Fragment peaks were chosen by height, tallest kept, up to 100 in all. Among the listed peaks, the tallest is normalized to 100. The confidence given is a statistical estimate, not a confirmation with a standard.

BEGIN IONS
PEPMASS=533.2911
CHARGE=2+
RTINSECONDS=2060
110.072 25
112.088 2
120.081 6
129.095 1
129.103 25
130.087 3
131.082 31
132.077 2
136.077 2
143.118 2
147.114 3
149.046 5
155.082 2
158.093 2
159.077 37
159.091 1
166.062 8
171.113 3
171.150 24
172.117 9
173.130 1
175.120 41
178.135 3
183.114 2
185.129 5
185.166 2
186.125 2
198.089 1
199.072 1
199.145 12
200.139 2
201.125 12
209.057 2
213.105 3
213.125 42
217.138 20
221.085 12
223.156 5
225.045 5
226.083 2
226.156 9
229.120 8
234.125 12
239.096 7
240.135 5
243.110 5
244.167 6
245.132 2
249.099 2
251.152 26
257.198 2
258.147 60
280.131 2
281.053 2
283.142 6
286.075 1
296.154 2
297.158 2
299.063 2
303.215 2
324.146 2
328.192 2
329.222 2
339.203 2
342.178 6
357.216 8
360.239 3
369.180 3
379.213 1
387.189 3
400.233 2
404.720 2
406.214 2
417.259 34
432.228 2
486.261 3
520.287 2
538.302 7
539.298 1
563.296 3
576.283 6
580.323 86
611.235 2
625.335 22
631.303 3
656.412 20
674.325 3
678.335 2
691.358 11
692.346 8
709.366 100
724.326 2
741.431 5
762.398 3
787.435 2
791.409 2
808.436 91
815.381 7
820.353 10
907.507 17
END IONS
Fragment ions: 175.120 -> y1 +R; 303.215 -> y2 +K; 360.239 -> y3 +G; 417.259 -> y4 +G; 580.323 -> y5 +Y; 709.366 -> y6 +E; 808.436 -> y7 +V; 404.720 -> y7++; 907.507 -> y8 +V; 159.077 -> b2 +SA; 258.147 -> b3 +V; 357.216 -> b4 +V; 486.261 -> b5 +E; 158.093 -> y1-NH3; 400.233 -> y4-NH3; 563.296 -> y5-NH3; 691.358 -> y6-H2O; 692.346 -> y6-NH3; 791.409 -> y7-NH3; 240.135 -> b3-H2O; 339.203 -> b4-H2O; 131.082 -> a2; 329.222 -> a4; 143.118 -> int AV-CO; 171.113 -> int AV; 171.150 -> int VV-CO; 186.125 -> int GK; 199.145 -> int VV; 201.125 -> int VE-CO; 229.120 -> int VE; 328.192 -> int VVE; 406.214 -> int YGGK; 112.088 -> immonium R-NH3; 136.077 -> immonium Y
Call: SAVVEYGGKR (0.99)
Modifications: none | Molecular formula: C46H76N14O15 | Precursor error: +5.8 ppm | Share of listed intensity explained: 61% | Source protein: Vacuolar protein sorting-associated protein 45 (VPS45, Q9NRW7) | Protein's organism: Homo sapiens

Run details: Taxonomy: Homo sapiens. The spectra were recorded with HCD fragmentation.